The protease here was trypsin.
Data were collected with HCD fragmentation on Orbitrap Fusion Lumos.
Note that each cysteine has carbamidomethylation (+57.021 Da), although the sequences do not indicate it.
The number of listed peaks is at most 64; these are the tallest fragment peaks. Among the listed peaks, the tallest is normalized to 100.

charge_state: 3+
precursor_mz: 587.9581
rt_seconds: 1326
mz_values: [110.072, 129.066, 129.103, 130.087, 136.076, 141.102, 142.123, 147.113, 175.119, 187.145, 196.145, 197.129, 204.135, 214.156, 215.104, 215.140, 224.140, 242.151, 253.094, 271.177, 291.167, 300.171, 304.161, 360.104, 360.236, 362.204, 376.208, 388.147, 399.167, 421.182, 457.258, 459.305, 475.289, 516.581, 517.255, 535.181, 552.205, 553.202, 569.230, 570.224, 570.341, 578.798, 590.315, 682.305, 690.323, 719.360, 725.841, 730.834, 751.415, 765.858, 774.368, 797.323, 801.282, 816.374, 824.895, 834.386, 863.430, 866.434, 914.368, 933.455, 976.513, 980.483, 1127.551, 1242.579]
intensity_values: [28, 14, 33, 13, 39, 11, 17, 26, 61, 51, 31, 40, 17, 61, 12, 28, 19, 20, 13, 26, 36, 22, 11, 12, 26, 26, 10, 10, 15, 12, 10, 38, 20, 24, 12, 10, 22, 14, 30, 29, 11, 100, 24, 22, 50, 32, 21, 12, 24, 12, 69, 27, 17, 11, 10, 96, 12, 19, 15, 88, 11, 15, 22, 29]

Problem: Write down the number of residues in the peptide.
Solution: It contains 15 residues.

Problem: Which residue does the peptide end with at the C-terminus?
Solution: That is arginine (R).

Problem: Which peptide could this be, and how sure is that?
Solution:
- ITPAHDFNDYEVGKR - confident

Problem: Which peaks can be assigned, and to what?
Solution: 110.07 imm. H, 136.08 imm. Y, 175.12 y1, 187.15 a2, 197.13 b2-H2O, 215.14 b2, 360.24 y3, 376.21 y6²⁺, 421.18 PAHD internal, 459.31 y4, 516.58 y13³⁺, 570.34 y5-H2O, 690.32 y11²⁺, 725.84 y12²⁺, 751.42 y6, 765.86 y13-NH3²⁺, 774.37 y13²⁺, 816.37 y14-NH3²⁺, 824.90 y14²⁺, 866.43 y7, 980.48 y8, 1127.55 y9, 1242.58 y10
Another precursor seems to contribute: QIVDEDLASGK, charge 2, m/z 587.80; its peaks: 147.11 y1, 204.14 y2, 242.15 b2, 291.17 y3, 362.20 y4, 475.29 y5, 590.32 y6, 719.36 y7, 834.39 y8, 933.46 y9